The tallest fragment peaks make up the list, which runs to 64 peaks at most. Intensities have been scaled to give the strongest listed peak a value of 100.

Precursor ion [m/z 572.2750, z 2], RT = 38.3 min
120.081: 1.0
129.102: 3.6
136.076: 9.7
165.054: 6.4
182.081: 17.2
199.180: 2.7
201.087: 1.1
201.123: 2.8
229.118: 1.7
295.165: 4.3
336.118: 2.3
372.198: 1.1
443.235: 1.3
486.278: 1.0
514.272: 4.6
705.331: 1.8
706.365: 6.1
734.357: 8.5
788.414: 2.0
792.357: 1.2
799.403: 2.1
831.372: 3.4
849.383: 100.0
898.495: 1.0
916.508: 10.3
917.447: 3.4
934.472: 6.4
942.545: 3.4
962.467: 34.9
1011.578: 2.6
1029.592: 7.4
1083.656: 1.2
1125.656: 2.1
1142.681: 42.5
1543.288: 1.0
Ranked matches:
- GSARAAGYDLY: very high, 99%
Chemical formula: C50H74N14O17
Theoretical neutral mass: 1142.5356 Da
Share of listed intensity explained: 68%
Backbone bonds with an ion: 6 of 10
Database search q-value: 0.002
Protein match: Deoxyuridine 5'-triphosphate nucleotidohydrolase, mitochondrial (DUT, P33316)
Measured neutral mass: 1142.535 Da
Peak assignments: y1 (182.08) | y2 (295.17) | b4 (372.20) | b5 (443.24) | b6 (514.27) | b8 (734.36) | b9 (849.38) | b10 (962.47) | b9-H2O (831.37) | a6 (486.28) | a8 (706.37) | a10 (934.47) | internal-DL-CO (201.12) | internal-DL (229.12) | internal-GYD (336.12) | imm Y (136.08)
Probable co-eluting peptide: IIKERELEL (2+, m/z 571.84): y6 (788.41) | y7 (916.51) | b8 (1011.58) | y8 (1029.59)

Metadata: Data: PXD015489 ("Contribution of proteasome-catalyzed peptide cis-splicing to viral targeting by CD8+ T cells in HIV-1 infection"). organism=Homo sapiens. Cells lysed, HLA-I complexes immunoprecipitated with W6/32, peptides acid-eluted, RP-HPLC fractionated (odd/even pools without beta2-microglobulin), label-free LC-MS/MS on Orbitrap Fusion Lumos with de novo sequencing. Conditions of this sample: strain: C8166; material: T cell line cells; treatment: uninfected; extract: HLA class I-bound peptides (W6/32 immunoprecipitation). No protease was used to prepare these peptides. Mass spectrometer: Orbitrap Fusion Lumos.